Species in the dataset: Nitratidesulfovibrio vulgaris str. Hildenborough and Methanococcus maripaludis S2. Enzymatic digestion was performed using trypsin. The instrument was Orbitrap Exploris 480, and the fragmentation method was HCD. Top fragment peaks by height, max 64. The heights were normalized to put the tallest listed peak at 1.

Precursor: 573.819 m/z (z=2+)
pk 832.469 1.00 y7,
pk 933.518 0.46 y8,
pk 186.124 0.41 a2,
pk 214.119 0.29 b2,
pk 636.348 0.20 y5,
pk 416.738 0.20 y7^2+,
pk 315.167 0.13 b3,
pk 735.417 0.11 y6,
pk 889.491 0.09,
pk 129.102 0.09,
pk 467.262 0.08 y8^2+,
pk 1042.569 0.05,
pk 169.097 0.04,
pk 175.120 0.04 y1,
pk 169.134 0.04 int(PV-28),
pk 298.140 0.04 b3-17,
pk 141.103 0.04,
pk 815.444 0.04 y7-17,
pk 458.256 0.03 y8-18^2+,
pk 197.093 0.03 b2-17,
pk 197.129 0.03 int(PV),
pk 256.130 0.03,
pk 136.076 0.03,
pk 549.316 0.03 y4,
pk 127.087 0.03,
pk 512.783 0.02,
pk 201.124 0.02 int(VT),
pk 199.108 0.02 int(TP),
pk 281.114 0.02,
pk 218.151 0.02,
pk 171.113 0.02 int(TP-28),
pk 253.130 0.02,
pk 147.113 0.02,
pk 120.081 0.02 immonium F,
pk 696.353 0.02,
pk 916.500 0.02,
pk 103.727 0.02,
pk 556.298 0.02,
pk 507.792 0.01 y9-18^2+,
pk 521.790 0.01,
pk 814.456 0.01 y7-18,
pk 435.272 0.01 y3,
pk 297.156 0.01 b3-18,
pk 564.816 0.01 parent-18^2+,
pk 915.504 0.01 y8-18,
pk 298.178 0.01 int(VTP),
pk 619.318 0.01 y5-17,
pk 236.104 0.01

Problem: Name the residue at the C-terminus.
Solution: R = arginine.

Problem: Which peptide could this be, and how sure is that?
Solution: NVTPVSNFLR (0.99)

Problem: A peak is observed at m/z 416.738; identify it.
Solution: That peak, m/z 416.738, is y7^2+: the last 7 residues (PVSNFLR), charge 2+.

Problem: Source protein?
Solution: Conserved hypothetical archaeal protein (MMP0535, Q6LZT8, Methanococcus maripaludis), residues 201 to 210.

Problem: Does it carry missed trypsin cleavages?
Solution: No missed sites.